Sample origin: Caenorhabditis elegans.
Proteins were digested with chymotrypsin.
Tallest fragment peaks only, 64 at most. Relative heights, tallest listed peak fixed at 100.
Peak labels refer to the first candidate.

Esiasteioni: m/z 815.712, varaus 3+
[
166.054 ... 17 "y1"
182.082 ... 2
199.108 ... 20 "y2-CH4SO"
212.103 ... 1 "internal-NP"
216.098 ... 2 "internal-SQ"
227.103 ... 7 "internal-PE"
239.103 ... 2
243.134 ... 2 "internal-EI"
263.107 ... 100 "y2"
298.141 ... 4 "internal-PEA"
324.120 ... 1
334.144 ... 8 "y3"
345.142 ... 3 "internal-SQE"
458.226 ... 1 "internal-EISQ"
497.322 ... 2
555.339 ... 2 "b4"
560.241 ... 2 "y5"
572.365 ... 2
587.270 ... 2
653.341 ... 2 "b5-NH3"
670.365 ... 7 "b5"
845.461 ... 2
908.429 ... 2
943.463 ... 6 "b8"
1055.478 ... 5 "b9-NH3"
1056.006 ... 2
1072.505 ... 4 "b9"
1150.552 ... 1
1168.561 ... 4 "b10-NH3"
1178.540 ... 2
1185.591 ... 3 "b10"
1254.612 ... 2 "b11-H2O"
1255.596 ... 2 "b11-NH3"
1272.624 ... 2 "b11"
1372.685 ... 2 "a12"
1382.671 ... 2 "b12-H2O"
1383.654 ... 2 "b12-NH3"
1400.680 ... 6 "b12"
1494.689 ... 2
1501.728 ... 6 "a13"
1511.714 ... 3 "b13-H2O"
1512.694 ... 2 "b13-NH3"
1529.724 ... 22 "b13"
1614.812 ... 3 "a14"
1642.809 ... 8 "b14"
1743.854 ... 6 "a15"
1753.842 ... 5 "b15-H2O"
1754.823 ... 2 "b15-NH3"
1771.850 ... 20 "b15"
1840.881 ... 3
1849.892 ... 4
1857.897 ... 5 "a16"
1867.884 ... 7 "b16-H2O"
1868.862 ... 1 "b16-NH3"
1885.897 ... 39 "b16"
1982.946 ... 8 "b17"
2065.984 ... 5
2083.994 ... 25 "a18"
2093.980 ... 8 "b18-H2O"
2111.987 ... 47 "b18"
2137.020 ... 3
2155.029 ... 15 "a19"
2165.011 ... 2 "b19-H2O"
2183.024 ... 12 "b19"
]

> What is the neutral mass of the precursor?
2444.114 Da, obtained as 3 × (m/z − 1.00728).

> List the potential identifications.
ERLRDGTDEISQELENPEAPM[+15.9949], probability 99%